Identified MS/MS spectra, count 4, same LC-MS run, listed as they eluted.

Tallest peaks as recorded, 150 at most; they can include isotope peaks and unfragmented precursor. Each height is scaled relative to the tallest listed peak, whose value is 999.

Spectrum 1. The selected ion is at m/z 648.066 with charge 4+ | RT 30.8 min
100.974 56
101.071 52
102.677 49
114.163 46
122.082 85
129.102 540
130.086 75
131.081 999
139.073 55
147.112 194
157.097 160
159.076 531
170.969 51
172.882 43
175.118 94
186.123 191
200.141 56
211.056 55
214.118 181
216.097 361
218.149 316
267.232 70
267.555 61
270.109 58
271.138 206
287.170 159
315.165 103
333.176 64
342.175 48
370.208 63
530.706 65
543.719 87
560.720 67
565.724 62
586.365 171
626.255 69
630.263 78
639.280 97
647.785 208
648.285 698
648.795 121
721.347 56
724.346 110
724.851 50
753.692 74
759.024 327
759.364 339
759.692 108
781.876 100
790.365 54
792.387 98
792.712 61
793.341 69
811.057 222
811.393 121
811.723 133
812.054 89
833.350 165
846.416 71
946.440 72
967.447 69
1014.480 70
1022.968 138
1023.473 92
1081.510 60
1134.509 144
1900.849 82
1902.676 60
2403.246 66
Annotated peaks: [(147.112, "y1"), (218.149, "y2"), (333.176, "y3"), (833.350, "y7"), (946.440, "y8"), (1134.509, "y10"), (724.346, "y13²⁺"), (781.876, "y14²⁺"), (967.447, "y17²⁺"), (759.024, "y20³⁺"), (811.057, "y22³⁺"), (159.076, "b2"), (216.097, "b3"), (315.165, "b4"), (129.102, "y1-H2O"), (130.086, "y1-NH3"), (1022.968, "y18-NH3²⁺"), (131.081, "a2"), (287.170, "a4"), (157.097, "int(GV)"), (186.123, "int(GK)"), (214.118, "int(VN)"), (271.138, "int(GVN)"), (342.175, "int(NVQ)"), (370.208, "int(GVNV)"), (101.071, "immonium Q"), (724.851, "y13²⁺ 13C"), (759.364, "y20³⁺ 13C"), (759.692, "y20³⁺ 13C2"), (811.393, "y22³⁺ 13C"), (811.723, "y22³⁺ 13C2"), (812.054, "y22³⁺ 13C3"), (1023.473, "y18-NH3²⁺ 13C")]
Candidate: SAGVNVQNEKN[Deamidated]GKQSTLQENEDAK
Posterior probability: 90%
Not ruled out: SAGVNVQN[Deamidated]EKNGKQSTLQENEDAK, probability 5%
Positional isomers that this scan does not fully resolve.

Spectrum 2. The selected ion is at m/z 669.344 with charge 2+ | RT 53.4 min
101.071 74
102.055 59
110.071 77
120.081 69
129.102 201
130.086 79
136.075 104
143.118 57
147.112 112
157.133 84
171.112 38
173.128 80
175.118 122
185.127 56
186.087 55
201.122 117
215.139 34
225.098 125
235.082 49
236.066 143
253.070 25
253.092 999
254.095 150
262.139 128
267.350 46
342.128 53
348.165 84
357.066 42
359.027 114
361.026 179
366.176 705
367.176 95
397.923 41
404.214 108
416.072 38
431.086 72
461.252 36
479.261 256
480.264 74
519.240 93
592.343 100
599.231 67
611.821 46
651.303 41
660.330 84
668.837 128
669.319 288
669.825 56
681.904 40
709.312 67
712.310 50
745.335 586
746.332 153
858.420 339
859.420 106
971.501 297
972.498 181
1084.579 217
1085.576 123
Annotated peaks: [(147.112, "y1"), (262.139, "y2"), (404.214, "y4"), (519.240, "y5"), (745.335, "y7"), (858.420, "y8"), (971.501, "y9"), (1084.579, "y10"), (253.092, "b2"), (366.176, "b3"), (479.261, "b4"), (592.343, "b5"), (129.102, "y1-H2O"), (130.086, "y1-NH3"), (235.082, "b2-H2O"), (348.165, "b3-H2O"), (461.252, "b4-H2O"), (225.098, "a2"), (660.330, "precursor-NH3²⁺"), (668.837, "precursor²⁺"), (342.128, "int(PED)"), (599.231, "int(PEDAAD)"), (102.055, "immonium E"), (110.071, "immonium H"), (254.095, "b2 13C"), (367.176, "b3 13C"), (480.264, "b4 13C"), (746.332, "y7 13C"), (859.420, "y8 13C"), (972.498, "y9 13C"), (1085.576, "y10 13C")]
Candidate: DHLILPEDAADK with an M+1 precursor
Posterior probability: 99%

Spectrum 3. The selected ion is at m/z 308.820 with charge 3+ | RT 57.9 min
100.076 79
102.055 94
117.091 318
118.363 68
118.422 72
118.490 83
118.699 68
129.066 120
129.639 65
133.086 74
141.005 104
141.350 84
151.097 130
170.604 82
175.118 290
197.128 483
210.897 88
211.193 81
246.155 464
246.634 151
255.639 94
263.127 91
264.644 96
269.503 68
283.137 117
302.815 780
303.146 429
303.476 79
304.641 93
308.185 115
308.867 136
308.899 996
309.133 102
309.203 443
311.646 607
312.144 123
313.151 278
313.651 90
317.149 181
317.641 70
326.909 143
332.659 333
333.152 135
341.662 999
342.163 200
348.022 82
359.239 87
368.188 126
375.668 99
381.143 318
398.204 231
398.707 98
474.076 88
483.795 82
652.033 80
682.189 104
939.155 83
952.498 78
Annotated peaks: [(175.118, "y1"), (246.155, "y2"), (359.239, "y3"), (313.151, "y5²⁺"), (341.662, "y6²⁺"), (398.204, "y7²⁺"), (304.641, "y5-NH3²⁺"), (332.659, "y6-H2O²⁺"), (333.152, "y6-NH3²⁺"), (102.055, "a1"), (302.815, "precursor-H2O³⁺"), (313.651, "y5²⁺ 13C"), (342.163, "y6²⁺ 13C"), (398.707, "y7²⁺ 13C")]
Candidate: EIGDLIAR with a calcium ion in place of two protons (+37.947 Da); the site is not settled
Posterior probability: 90%

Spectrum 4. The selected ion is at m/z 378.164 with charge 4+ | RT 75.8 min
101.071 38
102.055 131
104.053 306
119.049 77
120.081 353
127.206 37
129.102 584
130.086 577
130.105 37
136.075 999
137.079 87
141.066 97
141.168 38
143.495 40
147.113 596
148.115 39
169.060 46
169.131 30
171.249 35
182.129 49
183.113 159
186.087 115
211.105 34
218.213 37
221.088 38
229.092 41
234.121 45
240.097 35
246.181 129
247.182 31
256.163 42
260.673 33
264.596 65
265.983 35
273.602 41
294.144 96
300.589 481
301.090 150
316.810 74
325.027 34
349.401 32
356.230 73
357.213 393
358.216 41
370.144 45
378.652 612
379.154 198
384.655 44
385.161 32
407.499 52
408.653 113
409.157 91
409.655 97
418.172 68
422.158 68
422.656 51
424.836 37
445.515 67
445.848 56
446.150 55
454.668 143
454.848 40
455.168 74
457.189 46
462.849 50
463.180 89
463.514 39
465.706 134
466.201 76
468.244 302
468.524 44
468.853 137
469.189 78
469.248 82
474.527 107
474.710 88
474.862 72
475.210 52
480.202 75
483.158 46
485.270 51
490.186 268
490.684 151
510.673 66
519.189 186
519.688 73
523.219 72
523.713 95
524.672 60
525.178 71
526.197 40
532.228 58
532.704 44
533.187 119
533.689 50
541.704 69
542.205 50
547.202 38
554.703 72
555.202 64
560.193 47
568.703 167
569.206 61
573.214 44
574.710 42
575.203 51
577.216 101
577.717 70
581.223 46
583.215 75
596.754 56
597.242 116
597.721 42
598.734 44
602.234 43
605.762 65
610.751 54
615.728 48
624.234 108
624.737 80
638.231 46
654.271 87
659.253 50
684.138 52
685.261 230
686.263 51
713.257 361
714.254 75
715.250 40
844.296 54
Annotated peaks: [(147.113, "y1"), (246.181, "y2"), (532.228, "y8²⁺"), (605.762, "y9²⁺"), (186.087, "b2"), (713.257, "b6"), (844.296, "b7"), (129.102, "y1-H2O"), (130.086, "y1-NH3"), (356.230, "y3-H2O"), (357.213, "y3-NH3"), (485.270, "y4-H2O"), (523.219, "y8-H2O²⁺"), (523.713, "y8-NH3²⁺"), (596.754, "y9-H2O²⁺"), (597.242, "y9-NH3²⁺"), (654.271, "y10-NH3²⁺"), (169.060, "b2-NH3"), (685.261, "a6"), (101.071, "immonium Q"), (102.055, "immonium E"), (104.053, "immonium M"), (120.081, "immonium F"), (136.075, "immonium Y"), (130.105, "y1-H2O 13C"), (137.079, "immonium Y 13C"), (148.115, "y1 13C"), (247.182, "y2 13C"), (358.216, "y3-NH3 13C"), (686.263, "a6 13C"), (714.254, "b6 13C")]
Candidate: ANNFDLMYEQVK with a calcium ion in place of two protons (+37.947 Da); the site is not settled
Posterior probability: 90%

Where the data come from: Organism(s): Marchantia polymorpha. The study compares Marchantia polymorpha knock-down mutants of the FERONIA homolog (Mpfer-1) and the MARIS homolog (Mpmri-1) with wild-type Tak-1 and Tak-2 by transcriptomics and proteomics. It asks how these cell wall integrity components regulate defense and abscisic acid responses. Conditions of this sample: run type: fraction series; material: thallus with rhizoids; pooled conditions: Tak-1, Tak-2, Mpfer-1, Mpmri-1; extract: strong cation exchange fractionation; fraction: SCX fraction 6. Protein cleavage by trypsin. Precursors were fragmented using HCD; instrument: Q Exactive Plus.